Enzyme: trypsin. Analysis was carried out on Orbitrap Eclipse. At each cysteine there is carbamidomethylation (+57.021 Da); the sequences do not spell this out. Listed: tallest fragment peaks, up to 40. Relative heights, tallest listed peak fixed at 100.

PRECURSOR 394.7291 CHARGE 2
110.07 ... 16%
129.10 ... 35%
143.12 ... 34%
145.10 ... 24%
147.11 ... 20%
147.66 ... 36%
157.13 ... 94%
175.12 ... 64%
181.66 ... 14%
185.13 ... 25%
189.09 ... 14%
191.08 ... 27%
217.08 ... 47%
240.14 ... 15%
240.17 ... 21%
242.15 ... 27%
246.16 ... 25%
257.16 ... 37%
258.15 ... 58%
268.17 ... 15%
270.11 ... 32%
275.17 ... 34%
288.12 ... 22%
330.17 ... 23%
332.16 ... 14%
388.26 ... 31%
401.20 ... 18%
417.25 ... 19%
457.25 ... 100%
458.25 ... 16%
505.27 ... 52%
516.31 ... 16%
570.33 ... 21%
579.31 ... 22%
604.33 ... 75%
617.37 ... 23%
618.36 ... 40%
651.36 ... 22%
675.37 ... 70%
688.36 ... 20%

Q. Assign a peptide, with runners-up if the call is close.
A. LASELQK
Posterior probability: 99%

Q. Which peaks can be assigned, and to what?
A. {"129.10": "y1-H2O", "147.11": "y1", "157.13": "a2", "185.13": "b2", "257.16": "y2-H2O", "258.15": "y2-NH3", "270.11": "int(ASE-H2O)", "275.17": "y2", "288.12": "int(ASE)", "330.17": "int(SEL)", "388.26": "y3", "401.20": "b4", "604.33": "y5", "675.37": "y6"}

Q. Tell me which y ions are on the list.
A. y1, y2, y3, y5 and y6.

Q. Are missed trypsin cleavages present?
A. Count: 0.

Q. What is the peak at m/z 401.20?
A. m/z 401.20 is identified as b4, representing the first 4 residues (LASE), charge 1+.

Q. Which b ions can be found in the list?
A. b2 and b4.